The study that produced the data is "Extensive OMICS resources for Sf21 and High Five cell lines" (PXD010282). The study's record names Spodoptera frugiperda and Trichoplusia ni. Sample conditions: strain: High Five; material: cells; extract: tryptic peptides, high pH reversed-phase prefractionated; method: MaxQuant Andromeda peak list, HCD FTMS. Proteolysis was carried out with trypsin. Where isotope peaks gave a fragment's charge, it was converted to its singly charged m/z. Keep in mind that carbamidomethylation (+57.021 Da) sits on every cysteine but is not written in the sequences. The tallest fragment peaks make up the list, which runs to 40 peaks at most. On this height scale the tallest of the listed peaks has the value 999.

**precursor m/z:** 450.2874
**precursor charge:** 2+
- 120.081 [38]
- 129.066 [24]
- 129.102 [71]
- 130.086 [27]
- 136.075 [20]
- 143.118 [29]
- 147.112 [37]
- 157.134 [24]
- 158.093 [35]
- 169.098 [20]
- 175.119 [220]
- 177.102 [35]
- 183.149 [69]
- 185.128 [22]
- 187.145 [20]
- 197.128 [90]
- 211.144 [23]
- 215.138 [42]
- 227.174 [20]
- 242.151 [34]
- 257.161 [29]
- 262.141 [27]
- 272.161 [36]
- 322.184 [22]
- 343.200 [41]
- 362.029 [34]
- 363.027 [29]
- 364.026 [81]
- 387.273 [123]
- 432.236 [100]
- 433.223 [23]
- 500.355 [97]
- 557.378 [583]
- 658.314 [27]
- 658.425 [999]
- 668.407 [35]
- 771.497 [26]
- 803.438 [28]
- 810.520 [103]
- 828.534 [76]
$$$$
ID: AGLTGLLVR (high)
Modifications: none
Monoisotopic mass: 898.5600 Da
Mass error: +0.3 ppm
Matched intensity: 75%
Bonds covered: 7 of 8
Residues whose order the peaks leave open: L7-V8
Explained peaks:
m/z 658.425: y6+
m/z 557.378: y5+
m/z 175.119: y1+
m/z 387.273: y3+
m/z 810.520: y8-H2O+
m/z 500.355: y4+
m/z 197.128: int. LT-H2O
m/z 828.534: y8+
m/z 215.138: int. LT
m/z 343.200: b4+
m/z 272.161: int. GLT
m/z 158.093: y1-NH3+
m/z 242.151: b3+
m/z 257.161: y2-NH3+
m/z 129.066: b2+
m/z 227.174: int. LL
m/z 187.145: int. LT-CO